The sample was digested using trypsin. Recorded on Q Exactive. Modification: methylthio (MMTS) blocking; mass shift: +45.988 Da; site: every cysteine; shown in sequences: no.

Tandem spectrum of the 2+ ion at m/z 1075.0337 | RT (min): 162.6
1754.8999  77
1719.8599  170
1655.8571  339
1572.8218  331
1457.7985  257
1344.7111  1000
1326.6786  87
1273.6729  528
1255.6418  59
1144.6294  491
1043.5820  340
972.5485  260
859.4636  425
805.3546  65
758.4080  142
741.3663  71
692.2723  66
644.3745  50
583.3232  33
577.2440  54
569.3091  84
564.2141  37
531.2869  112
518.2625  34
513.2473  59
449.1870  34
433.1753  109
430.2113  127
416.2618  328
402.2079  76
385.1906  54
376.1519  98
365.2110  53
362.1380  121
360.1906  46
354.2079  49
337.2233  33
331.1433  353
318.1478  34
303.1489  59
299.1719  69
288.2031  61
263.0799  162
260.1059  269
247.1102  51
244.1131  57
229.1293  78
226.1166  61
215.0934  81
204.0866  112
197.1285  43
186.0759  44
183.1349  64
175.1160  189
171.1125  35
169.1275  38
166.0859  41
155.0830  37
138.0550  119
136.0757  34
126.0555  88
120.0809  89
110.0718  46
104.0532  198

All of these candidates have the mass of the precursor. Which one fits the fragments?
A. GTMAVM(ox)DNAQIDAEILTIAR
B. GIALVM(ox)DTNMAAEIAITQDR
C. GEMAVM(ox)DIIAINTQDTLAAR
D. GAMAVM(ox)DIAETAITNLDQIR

GAMAVM(ox)DIAETAITNLDQIR (D).

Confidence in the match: 0.99
Fragment ions:
m/z 175.12: y1 +R
m/z 288.20: y2 +I
m/z 416.26: y3 +Q
m/z 531.29: y4 +D
m/z 644.37: y5 +L
m/z 758.41: y6 +N
m/z 859.46: y7 +T
m/z 972.55: y8 +I
m/z 1043.58: y9 +A
m/z 1144.63: y10 +T
m/z 1273.67: y11 +E
m/z 1344.71: y12 +A
m/z 1457.80: y13 +I
m/z 1572.82: y14 +D
m/z 1719.86: y15 +M(ox)
m/z 260.11: b3 +GAM
m/z 331.14: b4 +A
m/z 430.21: b5 +V
m/z 577.24: b6 +M(ox)
m/z 692.27: b7 +D
m/z 805.35: b8 +I
m/z 1655.86: y15-CH4SO
m/z 513.25: b6-CH4SO
m/z 303.15: a4
m/z 171.11: int. AV
m/z 247.11: int. VM(ox)
m/z 318.15: int. AVM(ox)
m/z 362.14: int. VM(ox)D
m/z 376.15: int. M(ox)DI
m/z 433.18: int. AVM(ox)D
m/z 449.19: int. MAVM(ox)
m/z 104.05: immonium M